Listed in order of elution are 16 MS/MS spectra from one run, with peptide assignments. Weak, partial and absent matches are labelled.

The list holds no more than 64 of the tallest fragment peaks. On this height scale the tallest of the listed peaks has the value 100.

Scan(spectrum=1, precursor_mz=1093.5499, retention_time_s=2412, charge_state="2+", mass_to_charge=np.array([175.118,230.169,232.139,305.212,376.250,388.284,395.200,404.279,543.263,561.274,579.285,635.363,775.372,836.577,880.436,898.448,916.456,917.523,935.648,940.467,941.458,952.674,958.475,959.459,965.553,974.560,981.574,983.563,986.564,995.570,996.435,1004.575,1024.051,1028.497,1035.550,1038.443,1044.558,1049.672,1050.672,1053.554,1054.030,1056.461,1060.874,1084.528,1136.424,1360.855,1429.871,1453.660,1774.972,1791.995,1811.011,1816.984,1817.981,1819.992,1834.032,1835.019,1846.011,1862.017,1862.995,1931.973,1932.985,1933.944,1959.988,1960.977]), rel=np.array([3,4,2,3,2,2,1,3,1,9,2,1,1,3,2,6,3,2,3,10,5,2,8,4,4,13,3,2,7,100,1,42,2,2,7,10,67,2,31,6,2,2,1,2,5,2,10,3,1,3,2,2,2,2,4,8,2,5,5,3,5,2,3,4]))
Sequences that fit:
* (tmtpro)-VK(tmtpro)VDGPRS(ph)PS(ph)YGR	0.99
Calculated monoisotopic mass: 2185.0943 Da
Matched intensity: 34%
Bond coverage: 8 of 12
Observed mass: 2185.085 Da
Stretches of unproven order: G5-R7, S8-S10
Labelled peaks:
- y1, 175.118
- y2, 232.139
- cleaved tag, 305.212
- y3, 395.200
- b1, 404.279
- y5-H3PO4, 561.274
- b2, 836.577
- b3, 935.648
- y9-H3PO4, 1038.443
- precursor-H3PO4 2+, 1044.558
- b4, 1050.672
- precursor-H2O 2+, 1084.528
- y9, 1136.424
- b7, 1360.855
- b8-H3PO4, 1429.871

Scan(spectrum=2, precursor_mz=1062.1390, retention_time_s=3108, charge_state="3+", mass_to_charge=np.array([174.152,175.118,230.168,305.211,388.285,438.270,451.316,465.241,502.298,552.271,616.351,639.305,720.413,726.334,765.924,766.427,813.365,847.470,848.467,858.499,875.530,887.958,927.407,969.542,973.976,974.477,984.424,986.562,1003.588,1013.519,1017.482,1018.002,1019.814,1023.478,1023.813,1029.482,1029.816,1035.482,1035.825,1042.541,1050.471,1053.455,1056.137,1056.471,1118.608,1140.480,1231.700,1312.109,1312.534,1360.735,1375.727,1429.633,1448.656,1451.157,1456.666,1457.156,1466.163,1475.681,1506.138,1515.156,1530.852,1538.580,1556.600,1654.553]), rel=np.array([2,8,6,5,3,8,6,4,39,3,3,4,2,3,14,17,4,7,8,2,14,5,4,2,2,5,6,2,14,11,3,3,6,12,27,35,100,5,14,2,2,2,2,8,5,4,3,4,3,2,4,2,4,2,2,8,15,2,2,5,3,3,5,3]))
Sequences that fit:
* (tmtpro)-C(cam)SSSSGGGS(ph)SGDEDGLELDGAPGGGK(tmtpro)R	0.70
* (tmtpro)-C(cam)SSSSGGGSS(ph)GDEDGLELDGAPGGGK(tmtpro)R	0.25
These differ only in where the modification sits.
Observed mass: 3183.395 Da
Labelled peaks, assuming the first:
- y1, 175.118
- cleaved tag, 305.211
- y6 2+, 438.270
- b1, 465.241
- y8 2+, 502.298
- b2, 552.271
- y10 2+, 616.351
- b3, 639.305
- b4, 726.334
- y13 2+, 765.924
- y13 2+ iso1, 766.427
- b5, 813.365
- y6-NH3, 858.499
- y6, 875.530
- y15 2+, 887.958
- b7, 927.407
- y17 2+, 973.976
- b8, 984.424
- y8-NH3, 986.562
- y8, 1003.588
- precursor-H3PO4 3+, 1029.482
- precursor-H3PO4 3+ iso1, 1029.816
- b9-H3PO4, 1053.455
- precursor-H2O 3+, 1056.137
- precursor-NH3 3+, 1056.471
- y9, 1118.608
- b10-H3PO4, 1140.480
- y10, 1231.700
- b12-H3PO4, 1312.534
- y11, 1360.735
- b26-H3PO4 2+, 1456.666
- y13, 1530.852
- b14-H3PO4, 1556.600
- b14, 1654.553

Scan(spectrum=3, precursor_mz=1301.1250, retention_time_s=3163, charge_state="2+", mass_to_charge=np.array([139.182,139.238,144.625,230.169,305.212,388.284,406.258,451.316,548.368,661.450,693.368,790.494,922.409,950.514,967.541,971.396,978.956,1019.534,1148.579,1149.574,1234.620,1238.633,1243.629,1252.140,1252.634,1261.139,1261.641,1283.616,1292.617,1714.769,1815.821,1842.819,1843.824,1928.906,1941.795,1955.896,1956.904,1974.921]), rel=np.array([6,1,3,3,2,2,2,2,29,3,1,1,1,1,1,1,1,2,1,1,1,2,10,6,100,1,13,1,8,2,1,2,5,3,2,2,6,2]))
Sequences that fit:
* (tmtpro)-TASETRS(ph)EGSEYEEIPK(tmtpro)	0.55
* (tmtpro)-TASETRSEGS(ph)EYEEIPK(tmtpro)	0.40
These differ only in where the modification sits.
Observed mass: 2600.235 Da
Labelled peaks, assuming the first:
- cleaved tag, 305.212
- b1, 406.258
- y1, 451.316
- y2, 548.368
- y3, 661.450
- b4, 693.368
- y4, 790.494
- b6, 950.514
- b7-H3PO4, 1019.534
- b8-H3PO4, 1148.579
- b8-H3PO4 iso1, 1149.574
- precursor-H3PO4 2+, 1252.140
- precursor-NH3 2+, 1292.617
- b14-H3PO4, 1842.819
- b15-H3PO4, 1955.896

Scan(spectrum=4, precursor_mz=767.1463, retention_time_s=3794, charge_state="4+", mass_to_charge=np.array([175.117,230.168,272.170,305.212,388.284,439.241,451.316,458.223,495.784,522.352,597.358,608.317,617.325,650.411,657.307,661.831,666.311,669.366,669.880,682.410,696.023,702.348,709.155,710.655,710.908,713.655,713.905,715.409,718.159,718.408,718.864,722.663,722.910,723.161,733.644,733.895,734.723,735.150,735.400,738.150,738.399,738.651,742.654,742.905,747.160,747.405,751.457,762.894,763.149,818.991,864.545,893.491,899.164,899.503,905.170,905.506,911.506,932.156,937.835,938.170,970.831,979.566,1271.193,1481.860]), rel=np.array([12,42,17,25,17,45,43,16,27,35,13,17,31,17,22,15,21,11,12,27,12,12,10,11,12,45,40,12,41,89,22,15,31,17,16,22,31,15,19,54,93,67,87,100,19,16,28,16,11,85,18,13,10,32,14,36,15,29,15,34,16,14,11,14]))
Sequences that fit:
* (tmtpro)-RYPSS(ph)ISSS(ph)PQK(tmtpro)DLTQAK(tmtpro)	0.60
* (tmtpro)-RYPS(ph)SISSS(ph)PQK(tmtpro)DLTQAK(tmtpro)	0.15
* (tmtpro)-RYPSS(ph)IS(ph)SSPQK(tmtpro)DLTQAK(tmtpro)	0.10
* (tmtpro)-RYPSS(ph)ISS(ph)SPQK(tmtpro)DLTQAK(tmtpro)	0.05
These differ only in where the modification sits.
Observed mass: 3064.556 Da
Labelled peaks, assuming the first:
- cleaved tag, 305.212
- b5-H3PO4 2+, 439.241
- y1, 451.316
- int. DLTQ, 458.223
- b6-H3PO4 2+, 495.784
- y2, 522.352
- y3, 650.411
- b9-H3PO4 2+, 666.311
- precursor-H3PO4 4+, 742.654
- precursor-H3PO4 4+ iso1, 742.905
- y4, 751.457
- precursor-NH3 4+, 762.894
- precursor-NH3 4+ iso1, 763.149
- y9 2+, 818.991
- y5, 864.545
- y10-H2O 2+, 893.491
- y6, 979.566

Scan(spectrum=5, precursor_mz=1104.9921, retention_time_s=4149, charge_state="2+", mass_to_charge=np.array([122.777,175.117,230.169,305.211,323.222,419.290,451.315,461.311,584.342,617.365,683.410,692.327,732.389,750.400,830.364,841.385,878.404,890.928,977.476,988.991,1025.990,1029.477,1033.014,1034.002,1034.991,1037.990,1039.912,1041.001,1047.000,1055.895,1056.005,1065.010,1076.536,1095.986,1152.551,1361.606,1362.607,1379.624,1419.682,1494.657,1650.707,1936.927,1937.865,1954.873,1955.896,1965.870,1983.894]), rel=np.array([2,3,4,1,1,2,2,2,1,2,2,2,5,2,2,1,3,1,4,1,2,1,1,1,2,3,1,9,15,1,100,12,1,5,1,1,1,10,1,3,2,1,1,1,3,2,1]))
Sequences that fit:
* (tmtpro)-RS(ph)SDSWEVWGSASTNR	0.55
* (tmtpro)-RSS(ph)DSWEVWGSASTNR	0.35
These differ only in where the modification sits.
Observed mass: 2207.970 Da
Labelled peaks, assuming the first:
- y1, 175.117
- cleaved tag, 305.211
- b1, 461.311
- b3-H3PO4, 617.365
- y7, 692.327
- b4-H3PO4, 732.389
- b4, 830.364
- y8, 878.404
- y9, 977.476
- precursor-H3PO4 2+, 1056.005
- precursor-H2O 2+, 1095.986
- y12-H2O, 1361.606
- y12-NH3, 1362.607
- y12, 1379.624
- b9-H3PO4, 1419.682
- y13, 1494.657
- y15-H3PO4, 1650.707

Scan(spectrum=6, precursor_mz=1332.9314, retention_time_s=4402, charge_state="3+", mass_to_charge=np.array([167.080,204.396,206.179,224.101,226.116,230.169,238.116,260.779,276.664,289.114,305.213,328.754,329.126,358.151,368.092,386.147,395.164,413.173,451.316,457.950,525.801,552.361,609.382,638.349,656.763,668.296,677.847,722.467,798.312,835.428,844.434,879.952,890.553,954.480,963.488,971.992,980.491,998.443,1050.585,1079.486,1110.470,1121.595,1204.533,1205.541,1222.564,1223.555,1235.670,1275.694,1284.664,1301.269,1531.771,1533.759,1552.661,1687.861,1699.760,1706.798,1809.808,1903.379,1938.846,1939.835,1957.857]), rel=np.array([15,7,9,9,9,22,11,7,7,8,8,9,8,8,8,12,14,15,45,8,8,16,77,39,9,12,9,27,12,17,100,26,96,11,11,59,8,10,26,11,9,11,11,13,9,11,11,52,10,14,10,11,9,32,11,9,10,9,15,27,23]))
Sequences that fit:
* (ac)-AEPSAATQSHSISS(ph)SSFGAEPSAPGGGGSPGAC(cam)PALGTK(tmtpro)	0.25
* (ac)-AEPSAATQSHSISSS(ph)SFGAEPSAPGGGGSPGAC(cam)PALGTK(tmtpro)	0.20
* (ac)-AEPSAATQSHSIS(ph)SSSFGAEPSAPGGGGSPGAC(cam)PALGTK(tmtpro)	0.15
* (ac)-AEPSAATQSHSISSSS(ph)FGAEPSAPGGGGSPGAC(cam)PALGTK(tmtpro)	0.15
* something unlisted	0.25
These differ only in where the modification sits.
Observed mass: 3995.772 Da
Labelled peaks, assuming the first:
- int. APG, 226.116
- cleaved tag, 305.213
- int. AC(cam)P, 329.126
- int. PGAC(cam), 386.147
- int. PGGGGS, 413.173
- y1, 451.316
- y7 2+, 525.801
- y2, 552.361
- y3, 609.382
- y10 2+, 638.349
- y4, 722.467
- y16-H2O 2+, 835.428
- y16 2+, 844.434
- y17 2+, 879.952
- y6, 890.553
- y19-NH3 2+, 963.488
- y19 2+, 971.992
- y7, 1050.585
- b12-NH3, 1205.541
- b12, 1222.564
- y10, 1275.694
- b16-H3PO4, 1552.661
- y16, 1687.861

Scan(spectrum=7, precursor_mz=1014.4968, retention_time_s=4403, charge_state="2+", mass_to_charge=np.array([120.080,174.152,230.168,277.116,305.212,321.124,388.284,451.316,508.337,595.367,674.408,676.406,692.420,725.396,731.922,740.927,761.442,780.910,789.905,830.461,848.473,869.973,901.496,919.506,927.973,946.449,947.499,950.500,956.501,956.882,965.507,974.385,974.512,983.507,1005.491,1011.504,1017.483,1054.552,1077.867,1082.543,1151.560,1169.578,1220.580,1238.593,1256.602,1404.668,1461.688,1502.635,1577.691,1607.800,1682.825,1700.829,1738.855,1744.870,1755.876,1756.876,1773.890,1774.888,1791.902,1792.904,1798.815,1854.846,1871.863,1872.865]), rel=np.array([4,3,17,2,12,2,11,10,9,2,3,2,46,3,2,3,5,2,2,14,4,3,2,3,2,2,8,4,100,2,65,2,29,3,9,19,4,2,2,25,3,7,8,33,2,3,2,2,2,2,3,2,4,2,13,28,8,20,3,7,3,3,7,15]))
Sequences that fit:
* (ac)-MFEEK(tmtpro)ASS(ph)PSGK(tmtpro)	0.99
Calculated monoisotopic mass: 2026.9932 Da
Matched intensity: 46%
Bond coverage: 10 of 11
Observed mass: 2026.979 Da
Stretches of unproven order: none
Labelled peaks:
- imm(F), 120.080
- int. FE, 277.116
- cleaved tag, 305.212
- b2, 321.124
- y1, 451.316
- y2, 508.337
- y3, 595.367
- y4-H2O, 674.408
- y8-H3PO4 2+, 676.406
- y4, 692.420
- y8 2+, 725.396
- y9-H3PO4 2+, 740.927
- y5-H3PO4, 761.442
- y9-H2O 2+, 780.910
- y6-H3PO4, 848.473
- y7-H3PO4, 919.506
- y11 2+, 927.973
- y6, 946.449
- precursor-H3PO4 2+, 965.507
- a5, 983.507
- precursor-H2O 2+, 1005.491
- b5, 1011.504
- y7, 1017.483
- a6, 1054.552
- b6, 1082.543
- b7-H2O, 1151.560
- b7, 1169.578
- b8-H3PO4, 1238.593
- b10-H2O, 1502.635

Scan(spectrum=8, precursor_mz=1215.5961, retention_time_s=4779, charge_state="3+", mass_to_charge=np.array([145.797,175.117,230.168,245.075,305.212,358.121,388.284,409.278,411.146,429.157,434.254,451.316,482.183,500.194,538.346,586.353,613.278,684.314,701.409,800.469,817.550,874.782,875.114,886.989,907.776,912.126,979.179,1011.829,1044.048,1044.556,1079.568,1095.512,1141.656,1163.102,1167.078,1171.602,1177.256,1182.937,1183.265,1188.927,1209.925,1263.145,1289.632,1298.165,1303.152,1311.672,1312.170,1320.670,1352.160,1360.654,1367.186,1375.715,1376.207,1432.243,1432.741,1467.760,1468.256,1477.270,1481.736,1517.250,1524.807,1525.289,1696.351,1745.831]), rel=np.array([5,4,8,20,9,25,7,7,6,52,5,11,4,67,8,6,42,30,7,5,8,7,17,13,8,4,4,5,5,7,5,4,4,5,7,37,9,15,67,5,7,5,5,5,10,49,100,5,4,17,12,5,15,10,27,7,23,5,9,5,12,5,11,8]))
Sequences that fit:
* (ac)-ADEAALALQPGGS(ph)PSAAGADREAASSPAGEPLRK(tmtpro)	0.90
Calculated monoisotopic mass: 3643.7804 Da
Matched intensity: 66%
Bond coverage: 13 of 33
Observed mass: 3643.766 Da
Stretches of unproven order: A1-E3, L8-Q9, P10-S13, P14-S15, A17-D20, R21-S26, P27-E30, P31-R33
Labelled peaks:
- int. DE, 245.075
- cleaved tag, 305.212
- b3, 358.121
- y4 2+, 409.278
- b4-H2O, 411.146
- b4, 429.157
- y1, 451.316
- b5-H2O, 482.183
- b5, 500.194
- y8 2+, 586.353
- b6, 613.278
- b7, 684.314
- y4, 817.550
- y14 2+, 886.989
- y18 2+, 1044.048
- y18 2+ iso1, 1044.556
- y19 2+, 1079.568
- y21-NH3 2+, 1163.102
- y21 2+, 1171.602
- precursor-H3PO4 3+, 1182.937
- y24-H3PO4 2+, 1263.145
- y25-H3PO4 2+, 1311.672
- y25-H3PO4 2+ iso1, 1312.170
- y25 2+, 1360.654
- y27-H3PO4 2+, 1432.243
- y27-H3PO4 2+ iso1, 1432.741
- y28-H3PO4 2+, 1467.760
- y28-H3PO4 2+ iso1, 1468.256

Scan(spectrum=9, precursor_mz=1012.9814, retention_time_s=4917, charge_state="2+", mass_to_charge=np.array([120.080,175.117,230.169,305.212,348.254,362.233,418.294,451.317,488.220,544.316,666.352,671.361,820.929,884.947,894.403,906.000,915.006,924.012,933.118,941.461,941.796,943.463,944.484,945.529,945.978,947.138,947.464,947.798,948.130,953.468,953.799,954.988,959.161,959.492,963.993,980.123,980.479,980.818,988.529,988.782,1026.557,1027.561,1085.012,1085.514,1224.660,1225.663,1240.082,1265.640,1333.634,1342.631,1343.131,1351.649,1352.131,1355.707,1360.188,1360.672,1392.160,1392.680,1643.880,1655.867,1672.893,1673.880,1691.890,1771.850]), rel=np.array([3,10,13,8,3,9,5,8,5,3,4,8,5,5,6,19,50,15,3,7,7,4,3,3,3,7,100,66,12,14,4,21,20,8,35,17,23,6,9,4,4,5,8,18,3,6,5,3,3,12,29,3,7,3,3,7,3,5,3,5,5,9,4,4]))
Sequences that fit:
* (tmtpro)-LGS(ph)SGLGSASS(ph)IQAAVR	0.20
* (tmtpro)-LGS(ph)SGLGSAS(ph)SIQAAVR	0.15
* (tmtpro)-LGSS(ph)GLGSASS(ph)IQAAVR	0.15
* (tmtpro)-LGSS(ph)GLGSAS(ph)SIQAAVR	0.15
* something unlisted	0.35
These differ only in where the modification sits.
Observed mass: 2023.948 Da
Labelled peaks, assuming the first:
- y1, 175.117
- cleaved tag, 305.212
- b1, 418.294
- y5, 544.316
- y8-NH3, 894.403
- b8-H3PO4, 945.529
- precursor-H3PO4 2+, 963.993

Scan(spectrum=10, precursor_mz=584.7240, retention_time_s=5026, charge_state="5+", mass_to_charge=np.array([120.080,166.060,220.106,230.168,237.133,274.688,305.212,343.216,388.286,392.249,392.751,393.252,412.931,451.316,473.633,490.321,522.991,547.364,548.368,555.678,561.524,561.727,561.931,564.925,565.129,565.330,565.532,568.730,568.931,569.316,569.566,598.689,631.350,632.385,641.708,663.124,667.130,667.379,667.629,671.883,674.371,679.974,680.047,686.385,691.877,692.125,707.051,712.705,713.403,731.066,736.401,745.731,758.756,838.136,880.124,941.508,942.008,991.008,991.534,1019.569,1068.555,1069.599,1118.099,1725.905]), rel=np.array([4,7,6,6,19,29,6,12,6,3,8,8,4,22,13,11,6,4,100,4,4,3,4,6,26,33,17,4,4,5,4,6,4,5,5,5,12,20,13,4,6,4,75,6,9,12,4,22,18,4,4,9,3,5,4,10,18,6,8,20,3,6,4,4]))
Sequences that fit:
* (tmtpro)-LK(tmtpro)ETRIS(ph)FVEEDVHPK(tmtpro)	0.80
* (tmtpro)-LK(tmtpro)ET(ph)RISFVEEDVHPK(tmtpro)	0.20
These differ only in where the modification sits.
Observed mass: 2918.584 Da
Labelled peaks, assuming the first:
- imm(F), 120.080
- y2 2+, 274.688
- cleaved tag, 305.212
- y3 2+, 343.216
- y4 2+, 392.751
- b5 3+, 412.931
- y1, 451.316
- b3 2+, 490.321
- y2, 548.368
- precursor-H3PO4 5+, 565.129
- precursor-H3PO4 5+ iso1, 565.330
- precursor-H3PO4 5+ iso2, 565.532
- b10 3+, 631.350
- b12 3+, 712.705
- b13 3+, 745.731
- b12-H3PO4 2+, 1019.569
- b12 2+, 1068.555
- b13 2+, 1118.099

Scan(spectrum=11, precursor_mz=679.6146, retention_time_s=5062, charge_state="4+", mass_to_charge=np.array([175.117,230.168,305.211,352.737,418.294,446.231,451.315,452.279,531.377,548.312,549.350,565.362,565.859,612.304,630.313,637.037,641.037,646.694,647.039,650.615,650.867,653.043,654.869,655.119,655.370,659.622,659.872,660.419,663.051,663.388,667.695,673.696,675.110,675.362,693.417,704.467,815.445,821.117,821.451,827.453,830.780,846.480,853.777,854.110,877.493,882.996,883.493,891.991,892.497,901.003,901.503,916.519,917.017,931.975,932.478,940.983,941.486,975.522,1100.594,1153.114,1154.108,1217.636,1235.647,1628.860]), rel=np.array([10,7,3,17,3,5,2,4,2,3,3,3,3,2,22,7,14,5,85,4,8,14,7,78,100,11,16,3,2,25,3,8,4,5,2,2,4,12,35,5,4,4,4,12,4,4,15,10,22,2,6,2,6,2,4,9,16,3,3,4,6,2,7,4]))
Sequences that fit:
* (tmtpro)-LLEGEEERLK(tmtpro)LS(ph)PSPSSR	0.90
Calculated monoisotopic mass: 2714.4501 Da
Matched intensity: 35%
Bond coverage: 8 of 17
Observed mass: 2714.429 Da
Stretches of unproven order: G4-E5, E7-S12, P13-S14, P15-S17
Labelled peaks:
- y1, 175.117
- cleaved tag, 305.211
- b1, 418.294
- y4, 446.231
- b2, 531.377
- y6-H2O, 612.304
- y6, 630.313
- precursor-H3PO4 4+, 655.119
- precursor-H3PO4 4+ iso1, 655.370
- b3, 660.419
- precursor-H2O 4+, 675.110
- precursor-NH3 4+, 675.362
- b5, 846.480
- b6, 975.522
- y17-H3PO4 2+, 1100.594

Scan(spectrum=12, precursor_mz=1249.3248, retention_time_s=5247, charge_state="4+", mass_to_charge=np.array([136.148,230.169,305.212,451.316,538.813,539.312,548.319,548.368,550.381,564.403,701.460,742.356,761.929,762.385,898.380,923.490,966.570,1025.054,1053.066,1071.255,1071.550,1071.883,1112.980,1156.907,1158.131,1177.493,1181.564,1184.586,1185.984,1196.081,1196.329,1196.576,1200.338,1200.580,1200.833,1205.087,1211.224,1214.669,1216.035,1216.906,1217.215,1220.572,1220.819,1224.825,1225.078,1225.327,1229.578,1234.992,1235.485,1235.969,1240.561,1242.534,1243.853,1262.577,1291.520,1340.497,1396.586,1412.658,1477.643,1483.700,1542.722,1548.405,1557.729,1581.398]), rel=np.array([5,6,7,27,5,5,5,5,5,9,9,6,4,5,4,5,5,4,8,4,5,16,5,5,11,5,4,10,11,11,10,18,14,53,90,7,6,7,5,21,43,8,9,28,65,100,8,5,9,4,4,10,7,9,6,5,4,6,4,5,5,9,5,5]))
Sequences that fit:
* (tmtpro)-GAAEEEQQDS(ph)GS(ph)EPRGDEDDIPLGPQSNVSLLDQHQHLK(tmtpro)	0.90
Calculated monoisotopic mass: 4993.2901 Da
Matched intensity: 44%
Bond coverage: 11 of 38
Observed mass: 4993.270 Da
Stretches of unproven order: G1-E5, E6-D9, S10-E13, P14-D20, P22-L23, G24-V29, S30-Q34, H35-Q36
Labelled peaks:
- cleaved tag, 305.212
- y1, 451.316
- y6-NH3 2+, 539.312
- y2, 564.403
- y3, 701.460
- y10 2+, 761.929
- b5, 762.385
- y5, 966.570
- y16 2+, 1053.066
- y26 3+, 1071.550
- y26 3+ iso1, 1071.883
- y18 2+, 1158.131
- b19-H3PO4 2+, 1177.493
- y19 2+, 1214.669
- precursor-H3PO4 4+, 1224.825
- precursor-H3PO4 4+ iso1, 1225.078
- precursor-H3PO4 4+ iso2, 1225.327
- b20-H3PO4 2+, 1234.992
- b20-H3PO4 2+ iso1, 1235.485
- b9, 1262.577
- b21-H3PO4 2+, 1291.520
- b21 2+, 1340.497
- b23-H3PO4 2+, 1396.586
- b37 3+, 1477.643

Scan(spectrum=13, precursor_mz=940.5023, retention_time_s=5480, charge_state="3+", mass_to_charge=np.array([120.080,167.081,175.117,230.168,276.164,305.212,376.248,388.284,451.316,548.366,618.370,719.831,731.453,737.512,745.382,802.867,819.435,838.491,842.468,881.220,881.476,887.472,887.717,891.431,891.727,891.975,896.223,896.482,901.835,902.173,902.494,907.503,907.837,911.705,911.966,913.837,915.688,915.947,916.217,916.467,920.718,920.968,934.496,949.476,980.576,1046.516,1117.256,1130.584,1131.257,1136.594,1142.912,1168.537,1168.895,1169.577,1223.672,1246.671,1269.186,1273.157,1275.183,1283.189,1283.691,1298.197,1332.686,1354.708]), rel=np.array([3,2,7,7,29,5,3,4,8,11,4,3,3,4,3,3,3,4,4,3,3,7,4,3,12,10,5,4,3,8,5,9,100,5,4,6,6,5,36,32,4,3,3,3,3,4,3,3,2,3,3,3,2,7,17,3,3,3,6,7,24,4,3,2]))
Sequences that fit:
* (tmtpro)-K(tmtpro)S(ph)PSLESLSRPPSLGFGDTR	0.75
* (tmtpro)-K(tmtpro)SPS(ph)LESLSRPPSLGFGDTR	0.15
* something unlisted	0.10
These differ only in where the modification sits.
Observed mass: 2818.485 Da
Labelled peaks, assuming the first:
- imm(F), 120.080
- y1, 175.117
- y2, 276.164
- cleaved tag, 305.212
- b1, 737.512
- y14 2+, 745.382
- b10-H3PO4 2+, 838.491
- b2-NH3, 887.472
- precursor-H3PO4 3+, 907.837
- precursor-H2O 3+, 934.496
- y9, 949.476
- y10, 1046.516
- b18-H3PO4 2+, 1223.672

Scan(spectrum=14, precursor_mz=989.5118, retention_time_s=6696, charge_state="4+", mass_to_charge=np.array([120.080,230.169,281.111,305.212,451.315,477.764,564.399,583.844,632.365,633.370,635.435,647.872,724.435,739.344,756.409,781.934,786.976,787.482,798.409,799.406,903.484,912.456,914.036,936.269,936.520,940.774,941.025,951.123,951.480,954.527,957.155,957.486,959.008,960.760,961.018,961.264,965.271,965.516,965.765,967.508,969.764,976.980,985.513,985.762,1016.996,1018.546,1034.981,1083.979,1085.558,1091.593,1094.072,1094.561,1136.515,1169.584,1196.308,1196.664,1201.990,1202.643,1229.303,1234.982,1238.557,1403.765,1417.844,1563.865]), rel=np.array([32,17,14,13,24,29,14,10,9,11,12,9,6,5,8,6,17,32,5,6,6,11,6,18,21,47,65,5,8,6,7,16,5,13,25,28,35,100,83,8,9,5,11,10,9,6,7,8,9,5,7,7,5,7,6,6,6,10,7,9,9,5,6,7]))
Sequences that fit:
* (tmtpro)-RPPSPDVIVLS(ph)DNEQPSS(ph)PRVNGLTTVALK(tmtpro)	0.80
* (tmtpro)-RPPSPDVIVLS(ph)DNEQPS(ph)SPRVNGLTTVALK(tmtpro)	0.05
* something unlisted	0.15
These differ only in where the modification sits.
Observed mass: 3954.018 Da
Labelled peaks, assuming the first:
- cleaved tag, 305.212
- y1, 451.315
- b6 2+, 477.764
- y2, 564.399
- b8 2+, 583.844
- b9 2+, 633.370
- y3, 635.435
- b4-H2O, 724.435
- b12-H3PO4 2+, 781.934
- y12 2+, 786.976
- y12 2+ iso1, 787.482
- b14-H3PO4 2+, 903.484
- b6-H2O, 936.520
- b6, 954.527
- b15-H3PO4 2+, 967.508

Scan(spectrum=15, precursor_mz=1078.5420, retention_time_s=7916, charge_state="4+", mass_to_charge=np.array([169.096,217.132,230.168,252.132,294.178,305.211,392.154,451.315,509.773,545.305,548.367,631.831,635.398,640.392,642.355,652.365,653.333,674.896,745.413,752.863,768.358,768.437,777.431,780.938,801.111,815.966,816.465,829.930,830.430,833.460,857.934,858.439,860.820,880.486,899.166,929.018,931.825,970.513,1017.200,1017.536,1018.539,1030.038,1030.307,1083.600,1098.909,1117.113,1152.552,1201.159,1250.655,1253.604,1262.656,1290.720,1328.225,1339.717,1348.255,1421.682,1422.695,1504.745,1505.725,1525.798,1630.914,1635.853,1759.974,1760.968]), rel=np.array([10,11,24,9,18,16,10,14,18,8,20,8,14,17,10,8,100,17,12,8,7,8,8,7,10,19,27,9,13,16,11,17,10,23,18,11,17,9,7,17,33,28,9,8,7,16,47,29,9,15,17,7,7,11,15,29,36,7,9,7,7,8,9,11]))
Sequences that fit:
* (tmtpro)-ESQLAHIK(tmtpro)DEPPPLS(ph)PAPLT(ph)PATPSSLDPFFSR	0.90
Calculated monoisotopic mass: 4310.1563 Da
Matched intensity: 48%
Bond coverage: 11 of 32
Observed mass: 4310.139 Da
Stretches of unproven order: E1-A5, K8-D9, P12-T20, P21-A22, P24-L27, P29-R33
Labelled peaks:
- cleaved tag, 305.211
- int. PLT(ph), 392.154
- y5, 653.333
- y14-H3PO4 2+, 752.863
- y6, 768.358
- b9 2+, 815.966
- b9 2+ iso1, 816.465
- b5, 833.460
- y16-H3PO4 2+, 857.934
- y16-H3PO4 2+ iso1, 858.439
- b10 2+, 880.486
- b11 2+, 929.018
- b6, 970.513
- b7, 1083.600
- b15-H3PO4 2+, 1117.113
- y10, 1152.552
- b17-H3PO4 2+, 1201.159
- y11, 1253.604
- y13, 1421.682
- y13 iso1, 1422.695
- b9, 1630.914
- b10, 1759.974
- b10 iso1, 1760.968

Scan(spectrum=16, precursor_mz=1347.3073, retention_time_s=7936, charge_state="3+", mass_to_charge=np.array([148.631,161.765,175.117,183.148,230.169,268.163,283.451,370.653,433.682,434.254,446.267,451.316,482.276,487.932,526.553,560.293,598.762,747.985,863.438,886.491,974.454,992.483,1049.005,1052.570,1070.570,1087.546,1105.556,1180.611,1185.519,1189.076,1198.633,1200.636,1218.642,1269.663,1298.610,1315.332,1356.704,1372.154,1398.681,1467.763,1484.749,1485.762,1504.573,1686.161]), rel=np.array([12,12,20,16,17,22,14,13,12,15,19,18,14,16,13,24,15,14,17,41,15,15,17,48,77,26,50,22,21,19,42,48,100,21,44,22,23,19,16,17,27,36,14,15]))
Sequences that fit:
* (tmtpro)-EGSLGDELLPLGYS(ph)EPEQQEGASAGAPSPTLELASR	0.65
* (tmtpro)-EGS(ph)LGDELLPLGYSEPEQQEGASAGAPSPTLELASR	0.15
* (tmtpro)-EGSLGDELLPLGY(ph)SEPEQQEGASAGAPSPTLELASR	0.05
These differ only in where the modification sits.
Observed mass: 4038.900 Da
Labelled peaks, assuming the first:
- y1, 175.117
- int. PLG, 268.163
- b1, 434.254
- y4, 446.267
- b3-H2O, 560.293
- b6, 863.438
- y8, 886.491
- b7-H2O, 974.454
- b7, 992.483
- y10-H2O, 1052.570
- y10, 1070.570
- b8-H2O, 1087.546
- b8, 1105.556
- y12-H2O, 1180.611
- y12, 1198.633
- b9-H2O, 1200.636
- b9, 1218.642
- y13, 1269.663
- y14, 1356.704
- b12-H2O, 1467.763
- y16, 1484.749
- y16 iso1, 1485.762

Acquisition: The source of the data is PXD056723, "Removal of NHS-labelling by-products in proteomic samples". Species in the dataset: Homo sapiens and Bos taurus. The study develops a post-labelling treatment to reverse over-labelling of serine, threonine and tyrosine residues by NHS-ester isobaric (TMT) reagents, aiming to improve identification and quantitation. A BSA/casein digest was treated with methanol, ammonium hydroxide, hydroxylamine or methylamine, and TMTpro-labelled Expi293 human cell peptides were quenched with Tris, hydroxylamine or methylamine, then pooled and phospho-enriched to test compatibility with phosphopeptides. Sample details: strain: Expi293; material: cell line tryptic peptides; treatment: pooled quench conditions; extract: phosphopeptide enriched (Zr IMAC); pooled channels: Tris, hydroxylamine, methylamine quench. The digestion used trypsin. For these measurements the instrument was Orbitrap Ascend and fragmentation was done by HCD.